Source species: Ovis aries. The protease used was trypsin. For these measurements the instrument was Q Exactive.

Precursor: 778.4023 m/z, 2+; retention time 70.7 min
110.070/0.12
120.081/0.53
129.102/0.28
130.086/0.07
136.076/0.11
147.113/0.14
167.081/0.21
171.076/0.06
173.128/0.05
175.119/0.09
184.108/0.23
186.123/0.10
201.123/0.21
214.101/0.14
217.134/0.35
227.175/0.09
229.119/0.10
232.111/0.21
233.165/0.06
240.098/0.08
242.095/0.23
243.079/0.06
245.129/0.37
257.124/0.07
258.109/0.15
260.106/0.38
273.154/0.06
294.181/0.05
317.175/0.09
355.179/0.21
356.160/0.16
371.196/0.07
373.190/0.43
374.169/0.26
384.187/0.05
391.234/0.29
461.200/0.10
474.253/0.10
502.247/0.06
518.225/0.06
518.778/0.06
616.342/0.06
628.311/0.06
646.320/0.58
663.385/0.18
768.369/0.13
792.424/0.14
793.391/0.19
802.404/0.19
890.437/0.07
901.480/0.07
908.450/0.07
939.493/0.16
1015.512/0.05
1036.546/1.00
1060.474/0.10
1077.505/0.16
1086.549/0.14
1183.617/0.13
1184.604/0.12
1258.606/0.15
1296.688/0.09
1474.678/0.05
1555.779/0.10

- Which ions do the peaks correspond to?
  imm F 120.08; y(1)-H2O+ 129.10; y(1)-NH3+ 130.09; y(1)+ 147.11; internal-GK 186.12; internal-FP-CO 217.13; a(2)+ 232.11; b(2)-H2O+ 242.10; b(2)-NH3+ 243.08; internal-FP 245.13; b(2)+ 260.11; internal-SGK 273.15; y(2)+ 294.18; b(3)-H2O+ 355.18; b(3)-NH3+ 356.16; b(3)+ 373.19; internal-PFE 374.17; y(3)+ 391.23; internal-PFES 461.20; b(4)-H2O+ 502.25; internal-PFESG 518.23; y(9)++ 518.78; internal-PFESGK 646.32; y(6)+ 663.39; y(7)+ 792.42; y(8)+ 939.49; y(9)+ 1036.55; y(10)+ 1183.62; y(11)+ 1296.69

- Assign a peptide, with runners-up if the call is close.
  QMLFPFESGKPFK (near certain)

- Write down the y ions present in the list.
  y1, y2, y3, y6, y7, y8, y9, y10 and y11.

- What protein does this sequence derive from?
  Galectin 3 (LGALS3, A0AC11BWA1), residues 195 to 207.

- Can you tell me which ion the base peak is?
  What appears at m/z 1036.546 is y(9)+, namely the last 9 residues (PFESGKPFK), charge 1+.